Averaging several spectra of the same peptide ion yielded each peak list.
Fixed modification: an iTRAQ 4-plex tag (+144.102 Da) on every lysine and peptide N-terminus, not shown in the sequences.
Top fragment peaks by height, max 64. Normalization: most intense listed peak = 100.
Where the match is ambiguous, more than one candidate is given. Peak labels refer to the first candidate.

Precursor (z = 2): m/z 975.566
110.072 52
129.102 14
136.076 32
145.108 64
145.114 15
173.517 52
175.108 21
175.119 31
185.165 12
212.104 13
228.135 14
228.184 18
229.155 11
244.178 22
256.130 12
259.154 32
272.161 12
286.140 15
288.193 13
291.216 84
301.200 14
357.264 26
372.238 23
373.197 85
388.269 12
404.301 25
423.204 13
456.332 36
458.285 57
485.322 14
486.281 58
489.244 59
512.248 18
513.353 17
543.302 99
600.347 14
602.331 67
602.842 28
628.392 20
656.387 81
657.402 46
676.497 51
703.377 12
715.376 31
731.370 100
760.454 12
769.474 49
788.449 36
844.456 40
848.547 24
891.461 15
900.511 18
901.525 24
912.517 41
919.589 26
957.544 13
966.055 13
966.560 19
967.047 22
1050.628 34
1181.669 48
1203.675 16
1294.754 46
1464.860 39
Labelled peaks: 291.216 is y1, 404.301 is y2, 676.497 is y3, 848.547 is y5, 919.589 is y6, 1050.628 is y7, 1181.669 is y8, 1294.754 is y9, 1464.860 is y11, 259.154 is b1, 373.197 is b2, 486.281 is b3, 543.302 is b4, 656.387 is b5, 769.474 is b6, 900.511 is b7, 458.285 is a3, 628.392 is a5, 966.560 is precursor-H2O++, 228.135 is int(NI), 145.108 is intact tag, 967.047 is precursor-H2O++ 13C
Best candidate: NNIGILMMAGDKIK (99%)
Elemental formula: C77[13C]9H152N21[15N]3O22S2
Calculated monoisotopic mass: 1949.1167 Da
Cleavages seen: 12 of 13
Order not shown by the fragments: G10-D11

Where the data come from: The sample was taken from Plasmodium falciparum. Fragmentation used: HCD.